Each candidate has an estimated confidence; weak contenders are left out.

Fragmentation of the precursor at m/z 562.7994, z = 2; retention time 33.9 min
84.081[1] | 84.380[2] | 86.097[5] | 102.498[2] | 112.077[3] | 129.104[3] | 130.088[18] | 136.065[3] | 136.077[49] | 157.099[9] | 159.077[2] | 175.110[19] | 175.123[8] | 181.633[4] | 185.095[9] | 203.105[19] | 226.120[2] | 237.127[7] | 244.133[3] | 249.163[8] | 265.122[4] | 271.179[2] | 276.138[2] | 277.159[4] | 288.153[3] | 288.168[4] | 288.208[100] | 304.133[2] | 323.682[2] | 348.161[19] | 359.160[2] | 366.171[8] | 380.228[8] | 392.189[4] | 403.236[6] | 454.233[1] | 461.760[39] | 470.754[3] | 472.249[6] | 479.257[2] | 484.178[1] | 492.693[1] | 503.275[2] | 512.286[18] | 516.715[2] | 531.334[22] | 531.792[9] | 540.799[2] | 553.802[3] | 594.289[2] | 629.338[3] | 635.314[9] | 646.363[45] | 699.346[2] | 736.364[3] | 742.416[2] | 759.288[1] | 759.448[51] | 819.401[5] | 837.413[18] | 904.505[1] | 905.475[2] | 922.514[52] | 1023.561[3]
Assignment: TTYLDKDLR
Match probability: 50%
Next best: TTYLDKDIR (50%)
Annotated peaks (first sequence):
m/z 84.08: imm K-NH3
m/z 86.10: imm L/I
m/z 136.08: imm Y
m/z 175.11: a2
m/z 175.12: y1
m/z 185.10: b2-H2O
m/z 203.11: b2
m/z 237.13: int(TY-CO)
m/z 244.13: int(DK)
m/z 249.16: int(YL-CO)
m/z 265.12: int(TY)
m/z 271.18: y2-NH3
m/z 277.16: int(YL)
m/z 288.21: y2
m/z 323.68: y5 2+
m/z 348.16: b3-H2O
m/z 359.16: int(DKD)
m/z 366.17: b3
m/z 380.23: y6 2+
m/z 392.19: int(YLD)
m/z 403.24: y3
m/z 461.76: y7 2+
m/z 472.25: int(LDKD)
m/z 479.26: b4
m/z 503.28: y8-H2O 2+
m/z 512.29: y8 2+
m/z 531.33: y4
m/z 553.80: parent-H2O 2+
m/z 594.29: b5
m/z 629.34: y5-NH3
m/z 646.36: y5
m/z 742.42: y6-NH3
m/z 759.45: y6
m/z 819.40: b7-H2O
m/z 837.41: b7
m/z 904.51: y7-H2O
m/z 922.51: y7
m/z 1023.56: y8

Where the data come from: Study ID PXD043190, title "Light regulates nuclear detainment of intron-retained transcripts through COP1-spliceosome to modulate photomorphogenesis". The origin of the sample is Arabidopsis thaliana. The protease used was trypsin. Fragmentation by HCD; spectra measured on Orbitrap Fusion.